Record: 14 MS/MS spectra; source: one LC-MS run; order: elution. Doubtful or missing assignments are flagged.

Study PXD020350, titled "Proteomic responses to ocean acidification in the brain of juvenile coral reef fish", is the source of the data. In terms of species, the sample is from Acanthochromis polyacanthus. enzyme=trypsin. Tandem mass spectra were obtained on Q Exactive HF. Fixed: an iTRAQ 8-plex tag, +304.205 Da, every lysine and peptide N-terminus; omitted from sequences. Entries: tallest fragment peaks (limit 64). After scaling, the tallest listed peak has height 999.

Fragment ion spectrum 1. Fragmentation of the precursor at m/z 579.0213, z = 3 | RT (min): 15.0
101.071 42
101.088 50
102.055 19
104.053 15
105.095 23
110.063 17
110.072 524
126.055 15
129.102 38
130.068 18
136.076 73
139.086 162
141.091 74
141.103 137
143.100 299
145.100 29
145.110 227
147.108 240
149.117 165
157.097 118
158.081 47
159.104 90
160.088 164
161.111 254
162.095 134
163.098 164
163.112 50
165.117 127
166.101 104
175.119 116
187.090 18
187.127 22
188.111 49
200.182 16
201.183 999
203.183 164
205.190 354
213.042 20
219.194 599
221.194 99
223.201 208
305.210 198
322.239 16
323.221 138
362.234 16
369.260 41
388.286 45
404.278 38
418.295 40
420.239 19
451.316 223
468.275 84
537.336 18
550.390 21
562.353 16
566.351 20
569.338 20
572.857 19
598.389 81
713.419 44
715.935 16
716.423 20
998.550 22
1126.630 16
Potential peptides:
1. KAVDDFK, probability 50%
Fragment matches:
- 369.260: b1++
- 451.316: y1
- 569.338: b5++
- 598.389: y2
- 713.419: y3
- 998.550: y6

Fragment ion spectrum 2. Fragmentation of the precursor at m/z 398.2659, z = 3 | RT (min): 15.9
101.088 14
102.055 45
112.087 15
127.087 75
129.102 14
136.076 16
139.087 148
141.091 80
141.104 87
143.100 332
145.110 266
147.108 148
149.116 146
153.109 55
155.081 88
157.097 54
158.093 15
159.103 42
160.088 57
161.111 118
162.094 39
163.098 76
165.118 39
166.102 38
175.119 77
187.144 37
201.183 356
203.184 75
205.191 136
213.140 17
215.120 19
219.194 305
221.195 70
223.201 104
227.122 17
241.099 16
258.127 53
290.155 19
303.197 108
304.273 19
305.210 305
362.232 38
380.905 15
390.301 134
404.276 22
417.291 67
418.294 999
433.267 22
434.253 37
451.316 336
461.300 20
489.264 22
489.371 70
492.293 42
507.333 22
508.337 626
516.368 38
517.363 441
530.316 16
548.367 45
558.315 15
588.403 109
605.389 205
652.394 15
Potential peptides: no confident match

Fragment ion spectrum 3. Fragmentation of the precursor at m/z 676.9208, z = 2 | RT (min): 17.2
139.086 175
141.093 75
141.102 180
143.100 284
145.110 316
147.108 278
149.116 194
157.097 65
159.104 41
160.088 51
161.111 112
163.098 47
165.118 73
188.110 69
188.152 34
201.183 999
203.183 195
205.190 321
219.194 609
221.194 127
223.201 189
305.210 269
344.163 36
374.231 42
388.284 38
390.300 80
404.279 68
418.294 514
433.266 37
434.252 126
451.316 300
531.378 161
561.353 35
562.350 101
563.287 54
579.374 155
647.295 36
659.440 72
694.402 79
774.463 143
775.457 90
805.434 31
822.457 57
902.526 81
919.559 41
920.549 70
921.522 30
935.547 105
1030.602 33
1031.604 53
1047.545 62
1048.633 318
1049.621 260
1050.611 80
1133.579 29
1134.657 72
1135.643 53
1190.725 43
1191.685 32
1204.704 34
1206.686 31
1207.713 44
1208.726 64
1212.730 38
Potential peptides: none found

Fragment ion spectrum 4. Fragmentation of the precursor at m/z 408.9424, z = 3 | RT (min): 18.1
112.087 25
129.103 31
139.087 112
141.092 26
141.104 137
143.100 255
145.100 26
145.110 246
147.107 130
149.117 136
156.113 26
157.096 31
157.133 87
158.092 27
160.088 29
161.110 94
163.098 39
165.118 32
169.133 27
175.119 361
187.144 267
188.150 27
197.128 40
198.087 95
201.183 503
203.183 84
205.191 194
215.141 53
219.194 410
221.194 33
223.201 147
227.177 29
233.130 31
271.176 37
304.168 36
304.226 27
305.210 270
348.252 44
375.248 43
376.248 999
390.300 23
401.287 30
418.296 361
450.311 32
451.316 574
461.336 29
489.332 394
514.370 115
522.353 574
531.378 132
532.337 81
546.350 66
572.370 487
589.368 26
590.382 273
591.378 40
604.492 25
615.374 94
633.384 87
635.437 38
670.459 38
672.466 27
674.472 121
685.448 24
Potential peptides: no reliable match

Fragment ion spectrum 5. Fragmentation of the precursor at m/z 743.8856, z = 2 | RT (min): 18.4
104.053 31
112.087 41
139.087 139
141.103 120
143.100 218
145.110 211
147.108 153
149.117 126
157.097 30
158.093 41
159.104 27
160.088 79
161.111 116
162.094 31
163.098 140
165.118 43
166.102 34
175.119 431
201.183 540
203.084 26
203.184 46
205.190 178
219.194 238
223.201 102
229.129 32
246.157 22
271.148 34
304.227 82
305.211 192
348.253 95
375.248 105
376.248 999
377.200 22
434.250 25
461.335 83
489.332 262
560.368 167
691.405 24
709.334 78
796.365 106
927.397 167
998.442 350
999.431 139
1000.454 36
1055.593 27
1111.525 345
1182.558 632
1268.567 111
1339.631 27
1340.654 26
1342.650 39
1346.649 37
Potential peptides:
1. AIAMSSSSAMAR, probability 99%
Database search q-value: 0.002; Organism: Acanthochromis polyacanthus
Fragment matches:
- 104.053: Imm-M
- 112.087: Imm-R-NH3
- 158.093: y1-NH3
- 175.119: y1
- 203.084: internal AM
- 229.129: y2-NH3
- 246.157: y2
- 305.211: intact tag
- 348.253: a1
- 376.248: b1
- 377.200: y3
- 461.335: a2
- 489.332: b2
- 560.368: b3
- 691.405: b4
- 709.334: y7
- 796.365: y8
- 927.397: y9
- 998.442: y10
- 1111.525: y11

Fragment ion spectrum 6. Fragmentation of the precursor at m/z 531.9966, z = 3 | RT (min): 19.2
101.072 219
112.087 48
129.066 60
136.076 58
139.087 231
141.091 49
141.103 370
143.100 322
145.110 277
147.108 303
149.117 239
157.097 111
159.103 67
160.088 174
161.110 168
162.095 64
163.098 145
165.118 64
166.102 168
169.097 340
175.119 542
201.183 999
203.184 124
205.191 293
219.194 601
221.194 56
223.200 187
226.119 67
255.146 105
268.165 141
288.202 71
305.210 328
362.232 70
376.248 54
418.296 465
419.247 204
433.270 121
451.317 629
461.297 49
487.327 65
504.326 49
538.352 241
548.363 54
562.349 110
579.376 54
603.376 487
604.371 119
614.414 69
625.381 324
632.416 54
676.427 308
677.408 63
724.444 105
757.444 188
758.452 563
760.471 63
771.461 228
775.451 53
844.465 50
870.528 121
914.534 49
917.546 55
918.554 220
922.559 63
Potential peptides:
1. NLAPAVVSSK, probability 90%
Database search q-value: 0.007
Fragment matches:
- 305.210: intact tag
- 451.317: y1
- 538.352: y2
- 603.376: b3
- 625.381: y3
- 724.444: y4
- 771.461: b5
- 870.528: b6

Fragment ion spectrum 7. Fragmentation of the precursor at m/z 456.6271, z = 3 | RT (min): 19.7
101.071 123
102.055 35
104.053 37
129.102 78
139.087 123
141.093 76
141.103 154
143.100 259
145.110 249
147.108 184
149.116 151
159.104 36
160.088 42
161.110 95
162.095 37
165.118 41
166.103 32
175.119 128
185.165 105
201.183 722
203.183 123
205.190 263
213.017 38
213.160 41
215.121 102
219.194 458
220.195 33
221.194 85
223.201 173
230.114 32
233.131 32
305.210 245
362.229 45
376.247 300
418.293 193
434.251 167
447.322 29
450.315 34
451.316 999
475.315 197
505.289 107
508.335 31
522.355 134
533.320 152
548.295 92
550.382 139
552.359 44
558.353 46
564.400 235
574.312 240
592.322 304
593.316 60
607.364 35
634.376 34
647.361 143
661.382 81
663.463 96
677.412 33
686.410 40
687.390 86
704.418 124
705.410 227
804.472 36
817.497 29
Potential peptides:
1. EASIVIK, probability 95%
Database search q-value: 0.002
Fragment matches:
- 102.055: Imm-E
- 305.210: intact tag
- 434.251: b1
- 451.316: y1
- 505.289: b2
- 564.400: y2
- 574.312: b3-H2O
- 592.322: b3
- 663.463: y3
- 677.412: a4
- 687.390: b4-H2O
- 705.410: b4
- 804.472: b5

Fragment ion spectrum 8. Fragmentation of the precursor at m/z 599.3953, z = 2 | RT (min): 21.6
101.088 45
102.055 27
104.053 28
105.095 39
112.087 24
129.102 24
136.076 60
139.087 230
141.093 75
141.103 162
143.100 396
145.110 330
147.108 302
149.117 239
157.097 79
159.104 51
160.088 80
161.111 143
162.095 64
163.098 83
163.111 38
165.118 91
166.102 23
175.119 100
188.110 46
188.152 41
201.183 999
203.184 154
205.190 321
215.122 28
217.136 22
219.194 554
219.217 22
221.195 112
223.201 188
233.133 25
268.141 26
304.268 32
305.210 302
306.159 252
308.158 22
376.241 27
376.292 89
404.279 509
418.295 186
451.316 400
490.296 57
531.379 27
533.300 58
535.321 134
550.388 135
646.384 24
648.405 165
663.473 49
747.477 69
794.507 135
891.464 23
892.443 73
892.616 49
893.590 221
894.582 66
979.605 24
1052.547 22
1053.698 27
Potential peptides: none found

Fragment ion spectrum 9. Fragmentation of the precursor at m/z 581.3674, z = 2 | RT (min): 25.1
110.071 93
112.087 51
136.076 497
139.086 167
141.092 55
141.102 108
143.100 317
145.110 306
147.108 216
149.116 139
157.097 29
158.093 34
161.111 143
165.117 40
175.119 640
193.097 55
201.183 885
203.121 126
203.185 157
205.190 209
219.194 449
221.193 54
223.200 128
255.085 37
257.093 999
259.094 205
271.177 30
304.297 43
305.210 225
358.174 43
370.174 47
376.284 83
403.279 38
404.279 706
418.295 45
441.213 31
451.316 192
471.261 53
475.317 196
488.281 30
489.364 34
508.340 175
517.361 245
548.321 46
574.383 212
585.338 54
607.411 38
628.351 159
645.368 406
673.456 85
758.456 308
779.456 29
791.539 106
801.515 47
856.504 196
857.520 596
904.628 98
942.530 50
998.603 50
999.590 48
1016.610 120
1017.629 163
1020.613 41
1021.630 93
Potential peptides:
1. VLPPYIR, probability 45%
Fragment matches:
- 112.087: Imm-R-NH3
- 136.076: Imm-Y
- 158.093: y1-NH3
- 175.119: y1
- 271.177: y2-NH3
- 305.210: intact tag
- 358.174: internal PPY
- 376.284: a1
- 404.279: b1
- 471.261: internal LPPY
- 489.364: a2
- 517.361: b2
- 548.321: y4
- 628.351: y5-NH3
- 645.368: y5
- 758.456: y6

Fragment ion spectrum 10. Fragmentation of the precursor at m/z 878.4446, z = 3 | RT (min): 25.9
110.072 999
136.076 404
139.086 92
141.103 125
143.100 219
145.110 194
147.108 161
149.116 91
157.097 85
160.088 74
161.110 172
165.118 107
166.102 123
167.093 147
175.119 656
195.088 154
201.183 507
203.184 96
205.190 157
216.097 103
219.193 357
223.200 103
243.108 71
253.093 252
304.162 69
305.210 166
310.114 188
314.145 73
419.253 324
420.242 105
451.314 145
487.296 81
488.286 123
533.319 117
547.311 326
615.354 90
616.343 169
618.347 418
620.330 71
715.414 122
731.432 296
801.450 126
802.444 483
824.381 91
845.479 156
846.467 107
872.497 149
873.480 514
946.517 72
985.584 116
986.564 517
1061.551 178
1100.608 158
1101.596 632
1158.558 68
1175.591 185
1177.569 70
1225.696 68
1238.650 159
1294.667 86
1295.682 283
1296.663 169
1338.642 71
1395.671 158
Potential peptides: no peptide assigned

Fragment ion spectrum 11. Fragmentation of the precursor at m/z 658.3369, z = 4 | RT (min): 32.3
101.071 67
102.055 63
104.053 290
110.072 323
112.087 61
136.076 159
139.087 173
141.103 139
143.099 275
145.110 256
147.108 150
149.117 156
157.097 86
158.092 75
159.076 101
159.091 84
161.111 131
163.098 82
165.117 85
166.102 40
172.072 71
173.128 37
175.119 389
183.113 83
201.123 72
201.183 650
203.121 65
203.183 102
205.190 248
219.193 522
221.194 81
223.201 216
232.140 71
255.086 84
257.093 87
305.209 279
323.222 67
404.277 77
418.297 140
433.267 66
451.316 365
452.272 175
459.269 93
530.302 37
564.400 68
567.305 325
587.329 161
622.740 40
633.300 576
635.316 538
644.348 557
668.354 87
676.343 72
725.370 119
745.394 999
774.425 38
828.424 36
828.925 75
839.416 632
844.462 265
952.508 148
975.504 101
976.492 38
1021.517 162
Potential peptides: not identified

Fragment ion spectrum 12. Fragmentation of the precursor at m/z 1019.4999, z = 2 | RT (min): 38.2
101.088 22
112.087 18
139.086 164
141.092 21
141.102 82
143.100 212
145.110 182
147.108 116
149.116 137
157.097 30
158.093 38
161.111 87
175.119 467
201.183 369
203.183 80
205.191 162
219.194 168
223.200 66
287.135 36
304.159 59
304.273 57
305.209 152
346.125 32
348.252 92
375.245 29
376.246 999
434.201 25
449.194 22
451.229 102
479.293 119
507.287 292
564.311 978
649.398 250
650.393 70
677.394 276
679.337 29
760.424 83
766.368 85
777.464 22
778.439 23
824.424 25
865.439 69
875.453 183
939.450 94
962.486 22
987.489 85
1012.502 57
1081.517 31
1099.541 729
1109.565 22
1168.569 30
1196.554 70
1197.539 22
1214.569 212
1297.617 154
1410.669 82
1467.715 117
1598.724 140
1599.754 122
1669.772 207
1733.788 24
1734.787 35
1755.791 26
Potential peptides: unidentified
Seems to contain ions of: AMGIM[Oxidation]NSFVSDIFER (2+, m/z 1019.01): y1 175.119, y2 304.159, y3 451.229, b2 507.287, b3 564.311, b4 677.394, y5 679.337, y6 766.368, y7 865.439, y9 1099.541

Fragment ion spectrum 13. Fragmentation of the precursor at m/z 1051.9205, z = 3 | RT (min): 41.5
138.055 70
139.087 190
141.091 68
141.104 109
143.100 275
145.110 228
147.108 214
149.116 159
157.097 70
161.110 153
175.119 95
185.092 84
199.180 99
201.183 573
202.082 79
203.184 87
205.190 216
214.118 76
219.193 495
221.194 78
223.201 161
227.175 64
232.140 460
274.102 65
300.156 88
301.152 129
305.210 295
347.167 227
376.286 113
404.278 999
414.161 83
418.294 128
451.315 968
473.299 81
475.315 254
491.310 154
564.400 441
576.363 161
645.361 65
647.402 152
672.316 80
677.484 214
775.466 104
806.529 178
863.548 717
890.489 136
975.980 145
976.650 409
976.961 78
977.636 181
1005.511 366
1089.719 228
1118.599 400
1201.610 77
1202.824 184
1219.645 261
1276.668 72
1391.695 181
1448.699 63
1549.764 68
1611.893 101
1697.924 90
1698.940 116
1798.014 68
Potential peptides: not identified
Seems to contain ions of: VATAQDDITGDGTTSNVLIIGELLK (3+, m/z 1051.59): y1 451.315, b2 475.315, y2 564.400, b3 576.363, b4 647.402, y3 677.484, b5 775.466, y4 806.529, y5 863.548, b6 890.489, b7 1005.511, y7 1089.719, b8 1118.599, b9 1219.645, b10 1276.668, b11 1391.695, b13 1549.764

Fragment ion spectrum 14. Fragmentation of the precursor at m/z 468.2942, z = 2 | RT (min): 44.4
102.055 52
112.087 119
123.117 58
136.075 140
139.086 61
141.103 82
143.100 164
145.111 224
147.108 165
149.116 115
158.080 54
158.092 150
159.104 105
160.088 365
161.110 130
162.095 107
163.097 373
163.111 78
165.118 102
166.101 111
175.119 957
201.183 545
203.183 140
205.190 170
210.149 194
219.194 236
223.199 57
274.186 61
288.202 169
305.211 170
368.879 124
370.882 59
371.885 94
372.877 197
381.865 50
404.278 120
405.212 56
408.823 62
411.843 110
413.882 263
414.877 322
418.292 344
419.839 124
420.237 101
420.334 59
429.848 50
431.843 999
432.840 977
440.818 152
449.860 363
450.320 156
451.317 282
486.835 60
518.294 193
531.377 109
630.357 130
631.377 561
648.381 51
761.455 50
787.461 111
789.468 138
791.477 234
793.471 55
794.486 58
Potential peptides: none found